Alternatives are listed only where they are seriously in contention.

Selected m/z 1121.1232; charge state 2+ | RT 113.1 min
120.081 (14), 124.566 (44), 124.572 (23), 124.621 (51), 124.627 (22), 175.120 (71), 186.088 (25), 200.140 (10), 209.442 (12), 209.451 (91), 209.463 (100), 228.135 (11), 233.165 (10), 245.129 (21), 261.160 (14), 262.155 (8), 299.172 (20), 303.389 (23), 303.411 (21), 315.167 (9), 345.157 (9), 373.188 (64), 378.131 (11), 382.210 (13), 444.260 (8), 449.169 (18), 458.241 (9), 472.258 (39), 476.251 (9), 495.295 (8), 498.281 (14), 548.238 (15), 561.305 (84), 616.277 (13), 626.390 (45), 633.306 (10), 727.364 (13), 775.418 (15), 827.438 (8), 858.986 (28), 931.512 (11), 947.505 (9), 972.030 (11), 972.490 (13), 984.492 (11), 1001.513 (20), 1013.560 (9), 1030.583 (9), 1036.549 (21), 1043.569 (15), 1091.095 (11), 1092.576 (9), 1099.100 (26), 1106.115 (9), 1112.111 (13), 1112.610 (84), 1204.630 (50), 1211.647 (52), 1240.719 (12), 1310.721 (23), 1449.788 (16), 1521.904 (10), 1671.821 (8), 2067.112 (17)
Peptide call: ANLPEHIRVPLPALSPTMER
Certainty: confident, 99%
Modifications: none
Chemical formula: C99H165N29O28S
Calculated monoisotopic mass: 2240.2100 Da
Intensity explained: 32%
Bond coverage: 10 of 19
Species: Drosophila melanogaster
Order not fixed by the main ion series: A1-N2, P4-E5, H6-I7, P10-L11, P12-L14, P16-E19
Fragment ions: [(175.120, "y1"), (186.088, "b2"), (299.172, "b3"), (616.277, "y5-NH3"), (633.306, "y5"), (775.418, "b7"), (858.986, "y15++"), (931.512, "b8"), (972.030, "y17++"), (984.492, "y9-NH3"), (1001.513, "y9"), (1013.560, "b9-NH3"), (1030.583, "b9"), (1112.111, "precursor-H2O++"), (1112.610, "precursor-NH3++"), (1211.647, "y11"), (1240.719, "b11"), (1310.721, "y12"), (1449.788, "y13-NH3"), (1521.904, "b14"), (2067.112, "b19")]

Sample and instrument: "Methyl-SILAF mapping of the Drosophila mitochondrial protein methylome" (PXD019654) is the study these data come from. Sample origin: Drosophila melanogaster. The digesting enzyme was trypsin. Fragmentation was done with HCD.